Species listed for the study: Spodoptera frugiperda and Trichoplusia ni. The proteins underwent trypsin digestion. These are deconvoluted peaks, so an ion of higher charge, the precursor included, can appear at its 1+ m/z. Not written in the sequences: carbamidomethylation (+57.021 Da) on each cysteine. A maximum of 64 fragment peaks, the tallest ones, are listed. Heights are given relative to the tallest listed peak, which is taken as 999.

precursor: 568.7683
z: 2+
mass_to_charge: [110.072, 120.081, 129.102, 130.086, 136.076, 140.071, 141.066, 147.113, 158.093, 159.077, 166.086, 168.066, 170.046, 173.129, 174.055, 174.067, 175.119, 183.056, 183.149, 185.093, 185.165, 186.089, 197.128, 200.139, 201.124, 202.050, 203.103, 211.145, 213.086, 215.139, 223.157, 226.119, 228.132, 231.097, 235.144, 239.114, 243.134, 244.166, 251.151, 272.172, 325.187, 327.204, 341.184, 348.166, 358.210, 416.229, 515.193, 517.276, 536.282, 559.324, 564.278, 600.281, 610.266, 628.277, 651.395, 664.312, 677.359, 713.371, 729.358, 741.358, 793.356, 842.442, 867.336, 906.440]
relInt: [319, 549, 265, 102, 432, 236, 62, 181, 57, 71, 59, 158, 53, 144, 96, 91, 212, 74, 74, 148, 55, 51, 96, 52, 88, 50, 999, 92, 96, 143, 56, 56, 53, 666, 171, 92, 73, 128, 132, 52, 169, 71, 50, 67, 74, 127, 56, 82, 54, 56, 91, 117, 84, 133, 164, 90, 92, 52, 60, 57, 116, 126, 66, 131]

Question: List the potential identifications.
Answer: TELEM(+15.99)THLF [99%]

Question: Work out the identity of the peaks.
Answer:
110.072: H immonium
120.081: F immonium
166.086: y1
203.103: a2
213.086: b2-H2O
231.097: b2
416.229: y3
515.193: int EM(+15.99)TH
517.276: y4
664.312: y5
729.358: y6-CH4SO
793.356: y6
842.442: y7-CH4SO
906.440: y7

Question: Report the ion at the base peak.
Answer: m/z 203.103 represents a2, namely the first 2 residues (TE), charge 1+, minus CO.

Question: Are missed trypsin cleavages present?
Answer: Zero missed sites.